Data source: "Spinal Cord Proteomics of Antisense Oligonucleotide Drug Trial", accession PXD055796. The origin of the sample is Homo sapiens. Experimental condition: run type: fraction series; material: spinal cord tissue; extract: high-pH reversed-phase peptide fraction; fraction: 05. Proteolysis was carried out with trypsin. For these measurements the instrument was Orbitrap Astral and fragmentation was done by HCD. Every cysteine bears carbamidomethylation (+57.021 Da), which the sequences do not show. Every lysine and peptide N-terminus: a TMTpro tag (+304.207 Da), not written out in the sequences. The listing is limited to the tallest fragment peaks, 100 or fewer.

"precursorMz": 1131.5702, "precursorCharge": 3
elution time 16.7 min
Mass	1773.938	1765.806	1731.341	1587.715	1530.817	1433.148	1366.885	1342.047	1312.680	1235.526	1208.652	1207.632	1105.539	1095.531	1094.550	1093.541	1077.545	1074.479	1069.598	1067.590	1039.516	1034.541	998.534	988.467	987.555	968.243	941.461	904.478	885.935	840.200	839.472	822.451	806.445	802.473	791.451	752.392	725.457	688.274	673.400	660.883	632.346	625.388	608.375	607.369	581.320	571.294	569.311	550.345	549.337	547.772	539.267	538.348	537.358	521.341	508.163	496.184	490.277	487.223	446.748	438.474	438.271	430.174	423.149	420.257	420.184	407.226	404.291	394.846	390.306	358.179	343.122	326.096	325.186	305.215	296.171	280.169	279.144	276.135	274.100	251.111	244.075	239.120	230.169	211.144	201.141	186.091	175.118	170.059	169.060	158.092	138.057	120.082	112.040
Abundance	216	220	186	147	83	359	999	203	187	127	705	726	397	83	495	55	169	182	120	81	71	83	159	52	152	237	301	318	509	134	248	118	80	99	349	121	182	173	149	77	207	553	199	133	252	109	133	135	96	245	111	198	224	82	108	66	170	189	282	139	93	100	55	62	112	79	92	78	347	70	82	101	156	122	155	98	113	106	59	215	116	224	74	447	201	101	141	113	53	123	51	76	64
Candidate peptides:
- LMSANASDLPLNIECFMNDLDVSSK: strong
Mods: only the fixed ones
Formula: C133[13C]14H240N32[15N]4O48S3
Monoisotopic mass: 3391.6959 Da
Explained intensity: 25%
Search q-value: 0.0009
Protein match: Heat shock 70 kDa protein 4L (HSPA4L, O95757)
Species: Homo sapiens
Precursor neutral mass: 3391.689 Da
Assignments:
mz,ion
538.348,y2
625.388,y3
839.472,y5
1067.590,y7
1312.680,y9
988.467,y14^2
1093.541,y16^2
549.337,b2
1094.550,b8
1207.632,b9
1773.938,b14
607.369,y3-H2O
822.451,y5-NH3
390.306,a1
521.341,a2
608.375,a3
325.186,int(PLN)
438.271,int(LPLN)
120.082,imm F
305.215,whole tag